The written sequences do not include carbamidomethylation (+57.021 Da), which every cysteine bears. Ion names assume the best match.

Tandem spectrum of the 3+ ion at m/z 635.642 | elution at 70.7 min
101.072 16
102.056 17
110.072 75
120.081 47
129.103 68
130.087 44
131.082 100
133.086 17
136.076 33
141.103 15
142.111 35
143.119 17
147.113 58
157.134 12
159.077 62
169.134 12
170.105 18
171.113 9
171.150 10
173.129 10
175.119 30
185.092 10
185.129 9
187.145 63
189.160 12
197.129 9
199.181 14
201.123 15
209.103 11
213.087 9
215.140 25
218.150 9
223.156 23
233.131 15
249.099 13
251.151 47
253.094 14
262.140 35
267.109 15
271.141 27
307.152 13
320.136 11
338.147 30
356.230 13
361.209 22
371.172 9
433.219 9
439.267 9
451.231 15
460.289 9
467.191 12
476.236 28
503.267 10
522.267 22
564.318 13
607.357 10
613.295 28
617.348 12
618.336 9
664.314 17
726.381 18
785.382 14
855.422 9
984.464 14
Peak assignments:
147.113 → y1 +K
262.140 → y2 +D
361.209 → y3 +V
476.236 → y4 +D
613.295 → y5 +H
307.152 → y5^2
726.381 → y6 +L
855.422 → y7 +E
984.464 → y8 +E
159.077 → b2 +SA
129.103 → y1-H2O
130.087 → y1-NH3
131.082 → a2
467.191 → HDVD internal
503.267 → LK[GG]M[Oxidation] internal
102.056 → immonium E
110.072 → immonium H
Peptide matches:
1) SALK[GG]M[Oxidation]IM[Oxidation]EELHDVDK, probability 0.99
Molecular formula: C79H133N21O29S2
Calculated monoisotopic mass: 1903.9019 Da
Intensity explained: 43%
Backbone bonds with an ion: 9 of 14
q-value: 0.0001
Species: Homo sapiens
Residues the ladder does not order: S1-A2, L3-M7

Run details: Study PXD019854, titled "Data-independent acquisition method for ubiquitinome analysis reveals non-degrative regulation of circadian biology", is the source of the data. Species: Homo sapiens. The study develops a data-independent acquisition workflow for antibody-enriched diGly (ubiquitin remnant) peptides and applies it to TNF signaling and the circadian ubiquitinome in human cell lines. Recorded for this sample: strain: U2OS; material: cells; treatment: MG132 (proteasome inhibitor); dose: 10 µM; time: 4 h; medium: DMEM with 10% fetal bovine serum; extract: diGly (K-ε-GG) antibody enrichment; fraction: pool P1. The protein sample was treated with trypsin for digestion. Spectra were acquired by HCD fragmentation; the instrument was Q Exactive.